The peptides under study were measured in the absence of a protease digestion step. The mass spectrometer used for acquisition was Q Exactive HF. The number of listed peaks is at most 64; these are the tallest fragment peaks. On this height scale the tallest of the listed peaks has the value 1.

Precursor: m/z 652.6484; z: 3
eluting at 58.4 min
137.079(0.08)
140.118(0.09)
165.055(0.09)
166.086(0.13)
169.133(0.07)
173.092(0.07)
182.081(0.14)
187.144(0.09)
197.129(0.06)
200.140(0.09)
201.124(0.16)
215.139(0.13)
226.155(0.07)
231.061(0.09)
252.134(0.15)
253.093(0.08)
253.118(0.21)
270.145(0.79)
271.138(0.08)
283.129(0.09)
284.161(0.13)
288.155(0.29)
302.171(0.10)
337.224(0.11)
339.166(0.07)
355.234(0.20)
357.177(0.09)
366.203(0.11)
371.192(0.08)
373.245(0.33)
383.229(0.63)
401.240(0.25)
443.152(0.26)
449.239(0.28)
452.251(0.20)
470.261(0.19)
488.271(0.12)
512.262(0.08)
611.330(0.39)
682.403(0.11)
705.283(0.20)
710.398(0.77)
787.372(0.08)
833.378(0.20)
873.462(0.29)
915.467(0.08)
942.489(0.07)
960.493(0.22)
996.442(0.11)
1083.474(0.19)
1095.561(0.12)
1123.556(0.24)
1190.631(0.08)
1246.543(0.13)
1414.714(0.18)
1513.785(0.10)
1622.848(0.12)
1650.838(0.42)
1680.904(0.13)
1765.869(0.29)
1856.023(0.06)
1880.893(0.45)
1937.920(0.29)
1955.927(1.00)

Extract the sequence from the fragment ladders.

A neutral mass of 1954.923 Da follows from the precursor at m/z 652.6484 with charge 3+.

y series read C-terminus first; origin at water plus a proton (19.018):
y ion 443.152: +424.134 = an unread stretch
y ion 705.283: +262.131 = maybe V + Y; order not shown
y ion 833.378: +128.095 = K
y ion 996.442: +163.064 = Y
y ion 1083.474: +87.032 = S
y ion 1246.543: +163.069 = Y
How far from the last y ion to MH+? 709.39 = an unread stretch

b series (read from the N-terminus; start 1.007, a proton):
b ion 512.262: +511.255 = an unread stretch
b ion 611.330: +99.068 = V
b ion 710.398: +99.068 = V
b ion 873.462: +163.064 = Y
b ion 960.493: +87.031 = S
b ion 1123.556: +163.063 = Y
b ion 1414.714: +291.158 = maybe K + Y; order not shown
b ion 1513.785: +99.071 = V
b ion 1650.838: +137.053 = H
b ion 1765.869: +115.031 = D
b ion 1880.893: +115.024 = D
Step from the final b ion to the whole peptide (MH+ - H2O): 57.03 = G

Across the two ladders, b 1414.714 to the complement of y 705.283: 163.06 = Y

Putting the steps together: [511.255]VVYSYKYVHDDG. This is not a full sequence.

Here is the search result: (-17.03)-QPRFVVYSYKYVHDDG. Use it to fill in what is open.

- (-17.03)-QPRF: calculated 511.254, observed 511.255
The peptide's calculated mass is 1954.921 Da.

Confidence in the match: very high, 99%
Peak labels:
- 443.152: y4
- 705.283: y6 +YV
- 833.378: y7 +K
- 996.442: y8 +Y
- 1083.474: y9 +S
- 1246.543: y10 +Y
- 512.262: b4
- 611.330: b5 +V
- 710.398: b6 +V
- 873.462: b7 +Y
- 960.493: b8 +S
- 1123.556: b9 +Y
- 1414.714: b11 +KY
- 1513.785: b12 +V
- 1650.838: b13 +H
- 1765.869: b14 +D
- 1880.893: b15 +D
- 787.372: y13-18^2+
- 942.489: b8-18
- 682.403: a6
- 1095.561: a9
- 1622.848: a13
- 1955.927: parent
- 449.239: internal-VVYS